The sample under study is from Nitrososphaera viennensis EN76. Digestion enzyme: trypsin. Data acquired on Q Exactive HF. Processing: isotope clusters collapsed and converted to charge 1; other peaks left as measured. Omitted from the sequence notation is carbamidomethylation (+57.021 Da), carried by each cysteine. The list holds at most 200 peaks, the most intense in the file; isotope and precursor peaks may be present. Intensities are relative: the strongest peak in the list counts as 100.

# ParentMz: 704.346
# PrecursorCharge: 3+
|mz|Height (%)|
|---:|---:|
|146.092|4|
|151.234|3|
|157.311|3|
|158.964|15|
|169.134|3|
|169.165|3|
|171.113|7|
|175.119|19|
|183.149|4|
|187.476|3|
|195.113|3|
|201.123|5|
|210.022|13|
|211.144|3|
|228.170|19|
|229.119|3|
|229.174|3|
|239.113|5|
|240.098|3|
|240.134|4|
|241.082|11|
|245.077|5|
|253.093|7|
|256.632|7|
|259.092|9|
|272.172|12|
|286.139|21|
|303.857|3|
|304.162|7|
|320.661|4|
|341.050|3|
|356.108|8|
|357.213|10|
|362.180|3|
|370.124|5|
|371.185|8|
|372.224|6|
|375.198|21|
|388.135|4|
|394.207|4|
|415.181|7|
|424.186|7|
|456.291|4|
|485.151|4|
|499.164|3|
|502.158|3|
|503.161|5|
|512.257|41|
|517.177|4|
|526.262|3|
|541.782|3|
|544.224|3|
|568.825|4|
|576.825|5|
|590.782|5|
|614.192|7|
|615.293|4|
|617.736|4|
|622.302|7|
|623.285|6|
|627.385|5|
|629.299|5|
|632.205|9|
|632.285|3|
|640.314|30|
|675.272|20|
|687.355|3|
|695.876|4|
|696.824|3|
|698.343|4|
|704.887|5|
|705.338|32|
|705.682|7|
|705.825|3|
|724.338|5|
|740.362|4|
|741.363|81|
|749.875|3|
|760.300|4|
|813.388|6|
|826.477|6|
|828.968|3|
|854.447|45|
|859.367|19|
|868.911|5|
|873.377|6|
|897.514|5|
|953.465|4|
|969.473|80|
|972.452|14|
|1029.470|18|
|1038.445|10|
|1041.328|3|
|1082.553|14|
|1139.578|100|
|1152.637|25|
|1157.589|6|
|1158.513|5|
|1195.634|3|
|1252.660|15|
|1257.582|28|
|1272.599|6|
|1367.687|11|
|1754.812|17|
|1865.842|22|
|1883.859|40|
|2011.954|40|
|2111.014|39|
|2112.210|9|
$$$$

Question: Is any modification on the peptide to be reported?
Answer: Negative.

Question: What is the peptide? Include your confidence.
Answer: VKEEEEDIGLDITQHAER
Estimated confidence: high
Alternatives: none

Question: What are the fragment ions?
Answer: 175.119 -> y1+, 304.162 -> y2+, 375.198 -> y3+, 512.257 -> y4+, 256.632 -> y4++, 640.314 -> y5+, 320.661 -> y5++, 741.363 -> y6+, 371.185 -> y6++, 854.447 -> y7+, 969.473 -> y8+, 1082.553 -> y9+, 541.782 -> y9++, 1139.578 -> y10+, 1252.660 -> y11+, 1367.687 -> y12+, 813.388 -> y14++, 1754.812 -> y15+, 1883.859 -> y16+, 2011.954 -> y17+, 228.170 -> b2+, 357.213 -> b3+, 615.293 -> b5+, 859.367 -> b7+, 972.452 -> b8+, 1029.470 -> b9+, 1257.582 -> b11+, 629.299 -> b11++, 868.911 -> b15++, 622.302 -> y5-H2O+, 623.285 -> y5-NH3+, 724.338 -> y6-NH3+, 362.180 -> y6-H2O++, 740.362 -> y13-NH3++, 1865.842 -> y16-H2O+, 211.144 -> b2-NH3+, 698.343 -> p-H2O+++, 2111.014 -> p+, 171.113 -> internal IG, 201.123 -> internal DI-CO, 229.119 -> internal DI, 241.082 -> internal EE-H2O, 245.077 -> internal ED, 259.092 -> internal EE, 286.139 -> internal DIG, 370.124 -> internal EEE-H2O, 388.135 -> internal EEE, 415.181 -> internal EDIG, 503.161 -> internal EEED, 517.177 -> internal EEEE, 229.174 -> b2+ isotope

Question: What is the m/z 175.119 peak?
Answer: The ion at m/z 175.119 is y1+, corresponding to the last residue (R), charge 1+.

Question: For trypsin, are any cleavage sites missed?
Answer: missed=1; after K2.

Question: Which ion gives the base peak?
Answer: The peak at m/z 1139.578 is the ion y10+, which here means the last 10 residues (GLDITQHAER), charge 1+.